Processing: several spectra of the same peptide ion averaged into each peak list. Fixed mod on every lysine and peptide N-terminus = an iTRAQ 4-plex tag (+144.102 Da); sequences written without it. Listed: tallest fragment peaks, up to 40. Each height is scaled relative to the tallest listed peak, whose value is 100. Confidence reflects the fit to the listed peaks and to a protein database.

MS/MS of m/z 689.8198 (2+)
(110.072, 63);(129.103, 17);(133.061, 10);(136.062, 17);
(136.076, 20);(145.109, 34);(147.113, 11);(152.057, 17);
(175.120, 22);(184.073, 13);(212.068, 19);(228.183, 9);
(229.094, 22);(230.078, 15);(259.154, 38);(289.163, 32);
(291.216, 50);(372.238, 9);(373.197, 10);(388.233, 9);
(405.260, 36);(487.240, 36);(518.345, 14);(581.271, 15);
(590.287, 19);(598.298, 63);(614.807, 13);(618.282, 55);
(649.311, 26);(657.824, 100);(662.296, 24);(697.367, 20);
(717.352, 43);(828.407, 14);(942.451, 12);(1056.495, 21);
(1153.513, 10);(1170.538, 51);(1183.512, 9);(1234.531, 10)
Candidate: NNNMVPM(+15.99)ENR
Reliability: 0.99
Lower-ranked matches: none close
Share of listed intensity explained: 53%
Residues whose order the peaks leave open: P6-E8
Explained peaks: 175.12 -> y1+, 289.16 -> y2+, 662.30 -> y5+, 259.15 -> b1+, 373.20 -> b2+, 487.24 -> b3+, 618.28 -> b4+, 717.35 -> b5+, 598.30 -> y5-CH4SO+, 697.37 -> y6-CH4SO+, 828.41 -> y7-CH4SO+, 942.45 -> y8-CH4SO+, 1056.50 -> y9-CH4SO+, 590.29 -> a4+, 657.82 -> p-CH4SO++, 145.11 -> intact tag

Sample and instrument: Species: Plasmodium falciparum. MS/MS fragmentation: HCD.